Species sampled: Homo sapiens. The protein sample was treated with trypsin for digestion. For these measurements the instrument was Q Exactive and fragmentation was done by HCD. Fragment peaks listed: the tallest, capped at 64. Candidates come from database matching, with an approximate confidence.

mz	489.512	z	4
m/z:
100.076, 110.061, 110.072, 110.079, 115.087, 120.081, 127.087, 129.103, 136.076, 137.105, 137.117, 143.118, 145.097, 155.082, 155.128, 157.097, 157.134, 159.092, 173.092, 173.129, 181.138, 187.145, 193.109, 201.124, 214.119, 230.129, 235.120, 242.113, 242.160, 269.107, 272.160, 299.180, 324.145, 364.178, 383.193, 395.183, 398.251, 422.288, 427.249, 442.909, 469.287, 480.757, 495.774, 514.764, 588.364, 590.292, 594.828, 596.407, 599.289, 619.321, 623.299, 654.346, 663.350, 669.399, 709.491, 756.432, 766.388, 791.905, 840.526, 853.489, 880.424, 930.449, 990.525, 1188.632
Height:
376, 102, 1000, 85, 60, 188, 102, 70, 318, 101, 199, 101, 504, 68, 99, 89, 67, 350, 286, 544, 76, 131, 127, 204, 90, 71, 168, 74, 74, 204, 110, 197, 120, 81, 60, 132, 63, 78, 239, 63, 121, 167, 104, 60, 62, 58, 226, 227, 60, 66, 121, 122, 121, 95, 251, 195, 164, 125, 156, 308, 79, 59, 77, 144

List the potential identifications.
#1 ATSLAWHPTHPSTVAVGSK[Label:13C(6)15N(2)], probability 0.99

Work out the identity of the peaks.
y1 at 155.13 | y2 at 242.16 | y3 at 299.18 | y4 at 398.25 | y5 at 469.29 | y7 at 669.40 | y8 at 756.43 | y9 at 853.49 | y9^2 at 427.25 | y10^2 at 495.77 | y12 at 1188.63 | y12^2 at 594.83 | y13^2 at 663.35 | y15^2 at 791.91 | b2 at 173.09 | y1-18 at 137.12 | y13-18^2 at 654.35 | b2-18 at 155.08 | b3-18 at 242.11 | a2 at 145.10 | VG-28 internal at 129.10 | VG internal at 157.10 | SL-28 internal at 173.13 | SL internal at 201.12 | HP internal at 235.12 | SLA internal at 272.16 | WH internal at 324.15 | AWH internal at 395.18 | H immonium at 110.07 | W immonium at 159.09